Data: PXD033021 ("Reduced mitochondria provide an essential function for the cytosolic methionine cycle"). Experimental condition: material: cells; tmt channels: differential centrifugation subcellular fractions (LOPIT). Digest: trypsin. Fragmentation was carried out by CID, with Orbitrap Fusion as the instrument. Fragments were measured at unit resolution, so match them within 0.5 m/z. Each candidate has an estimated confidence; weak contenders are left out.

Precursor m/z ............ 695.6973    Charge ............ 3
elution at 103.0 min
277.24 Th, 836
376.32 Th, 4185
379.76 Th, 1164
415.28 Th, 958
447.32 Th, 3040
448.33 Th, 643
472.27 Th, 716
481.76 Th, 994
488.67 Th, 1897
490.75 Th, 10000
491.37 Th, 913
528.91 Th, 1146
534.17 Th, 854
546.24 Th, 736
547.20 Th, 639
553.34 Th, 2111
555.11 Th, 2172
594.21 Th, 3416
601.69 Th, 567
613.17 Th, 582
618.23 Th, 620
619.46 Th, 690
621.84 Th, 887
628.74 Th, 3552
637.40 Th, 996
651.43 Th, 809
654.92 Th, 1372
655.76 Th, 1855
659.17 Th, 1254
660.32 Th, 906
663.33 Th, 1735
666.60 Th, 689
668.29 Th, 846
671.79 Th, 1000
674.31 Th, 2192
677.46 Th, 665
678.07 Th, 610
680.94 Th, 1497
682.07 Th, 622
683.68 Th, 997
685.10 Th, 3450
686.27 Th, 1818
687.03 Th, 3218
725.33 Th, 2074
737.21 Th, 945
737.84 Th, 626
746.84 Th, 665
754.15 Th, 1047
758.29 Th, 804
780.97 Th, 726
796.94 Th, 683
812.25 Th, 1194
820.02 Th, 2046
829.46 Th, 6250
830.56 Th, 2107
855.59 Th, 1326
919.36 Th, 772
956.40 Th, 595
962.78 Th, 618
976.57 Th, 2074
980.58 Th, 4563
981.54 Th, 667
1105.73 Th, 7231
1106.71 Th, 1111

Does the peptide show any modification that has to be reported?
Yes - a TMT 6/10/11-plex tag on the N-terminus, oxidation on M13 and a TMT 6/10/11-plex tag on K15.

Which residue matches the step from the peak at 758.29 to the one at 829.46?
The distance between the peaks is 71.17, which fits the residue mass of alanine (A), 71.04.

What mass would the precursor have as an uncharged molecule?
2084.070 Da; that is (m/z − 1.00728) times 3.

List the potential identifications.
(+229.16)-EITNAAFEPASMM(+15.99)AK(+229.16) [high, 85%]; alternatively (+229.16)-EITNAAFEPASM(+15.99)MAK(+229.16) [very low, 10%]

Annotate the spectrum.
m/z 376.32: y1
m/z 447.32: y2
m/z 448.33: y2+i
m/z 472.27: b2
m/z 488.67: b7^2
m/z 490.75: y7^2
m/z 546.24: y8-18^2
m/z 553.34: b8^2
m/z 594.21: y3
m/z 628.74: y9^2
m/z 637.40: b10^2
m/z 680.94: b11^2
m/z 725.33: y4
m/z 758.29: b5
m/z 812.25: y5
m/z 820.02: b13^2
m/z 829.46: b6
m/z 830.56: b6+i
m/z 976.57: b7
m/z 980.58: y7
m/z 981.54: y7+i
m/z 1105.73: b8
m/z 1106.71: b8+i

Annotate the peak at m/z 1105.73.
Identity of m/z 1105.73: b8 - the first 8 residues (EITNAAFE), charge 1+.

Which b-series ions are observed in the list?
b2, b5, b6, b7, b8, b10, b11 and b13.